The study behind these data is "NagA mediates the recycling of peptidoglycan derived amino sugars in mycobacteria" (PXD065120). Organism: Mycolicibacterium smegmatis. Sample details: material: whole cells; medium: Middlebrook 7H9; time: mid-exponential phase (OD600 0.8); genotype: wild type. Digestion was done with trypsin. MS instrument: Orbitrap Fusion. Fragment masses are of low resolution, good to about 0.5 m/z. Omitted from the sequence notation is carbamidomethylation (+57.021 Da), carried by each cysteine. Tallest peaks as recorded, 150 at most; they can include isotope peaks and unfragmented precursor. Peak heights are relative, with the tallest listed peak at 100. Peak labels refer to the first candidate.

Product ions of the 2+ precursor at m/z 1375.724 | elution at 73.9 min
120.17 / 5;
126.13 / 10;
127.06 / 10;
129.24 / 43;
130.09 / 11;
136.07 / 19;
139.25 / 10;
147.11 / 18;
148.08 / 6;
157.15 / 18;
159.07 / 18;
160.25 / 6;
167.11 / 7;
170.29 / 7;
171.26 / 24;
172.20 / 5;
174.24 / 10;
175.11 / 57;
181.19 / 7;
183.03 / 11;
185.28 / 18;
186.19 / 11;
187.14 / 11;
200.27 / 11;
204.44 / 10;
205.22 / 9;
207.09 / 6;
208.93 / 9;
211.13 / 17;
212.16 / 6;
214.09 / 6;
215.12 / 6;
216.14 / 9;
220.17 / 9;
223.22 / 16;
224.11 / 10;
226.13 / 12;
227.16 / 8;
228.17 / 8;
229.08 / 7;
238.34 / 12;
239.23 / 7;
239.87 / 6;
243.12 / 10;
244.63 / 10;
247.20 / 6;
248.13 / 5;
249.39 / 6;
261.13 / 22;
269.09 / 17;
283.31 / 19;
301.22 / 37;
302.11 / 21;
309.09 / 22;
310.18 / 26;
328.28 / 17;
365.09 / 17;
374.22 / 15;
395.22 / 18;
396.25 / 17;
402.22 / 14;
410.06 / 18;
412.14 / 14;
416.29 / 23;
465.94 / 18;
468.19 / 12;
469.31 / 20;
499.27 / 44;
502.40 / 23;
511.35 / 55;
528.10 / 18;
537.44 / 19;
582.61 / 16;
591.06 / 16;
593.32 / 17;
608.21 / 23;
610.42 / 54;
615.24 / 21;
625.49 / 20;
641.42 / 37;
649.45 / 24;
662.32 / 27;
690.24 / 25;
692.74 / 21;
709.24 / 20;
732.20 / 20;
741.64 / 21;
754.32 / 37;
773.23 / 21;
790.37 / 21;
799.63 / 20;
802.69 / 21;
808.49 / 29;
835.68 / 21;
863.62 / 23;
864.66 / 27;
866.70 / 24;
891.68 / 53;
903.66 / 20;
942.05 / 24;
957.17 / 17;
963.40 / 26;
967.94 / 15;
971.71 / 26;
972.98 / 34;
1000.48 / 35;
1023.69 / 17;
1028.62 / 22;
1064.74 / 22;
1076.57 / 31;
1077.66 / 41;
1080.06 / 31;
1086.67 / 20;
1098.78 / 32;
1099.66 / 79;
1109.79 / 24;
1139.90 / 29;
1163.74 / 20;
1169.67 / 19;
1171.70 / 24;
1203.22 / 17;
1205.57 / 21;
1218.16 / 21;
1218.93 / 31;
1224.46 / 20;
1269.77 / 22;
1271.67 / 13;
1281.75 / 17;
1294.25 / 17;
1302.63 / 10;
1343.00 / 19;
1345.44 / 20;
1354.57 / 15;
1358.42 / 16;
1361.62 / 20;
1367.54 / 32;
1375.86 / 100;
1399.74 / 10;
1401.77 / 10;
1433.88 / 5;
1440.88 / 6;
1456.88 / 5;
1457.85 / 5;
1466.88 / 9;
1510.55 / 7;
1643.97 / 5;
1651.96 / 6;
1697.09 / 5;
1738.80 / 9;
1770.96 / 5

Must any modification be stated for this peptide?
No, nothing to report.

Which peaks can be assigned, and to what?
147.11 y1, 310.18 y2, 511.35 y4, 610.42 y5, 808.49 y7, 1023.69 y9, 1651.96 y15, 301.22 b2, 641.42 b6, 891.68 b8, 1028.62 b9, 1099.66 b10, 864.66 b16 2+, 129.24 y1-H2O, 593.32 y5-NH3, 863.62 a8, 120.17 imm F, 136.07 imm Y

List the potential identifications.
HYIGGILHHAPSLLAFTNPTVNSYK
Conf.: high, 99%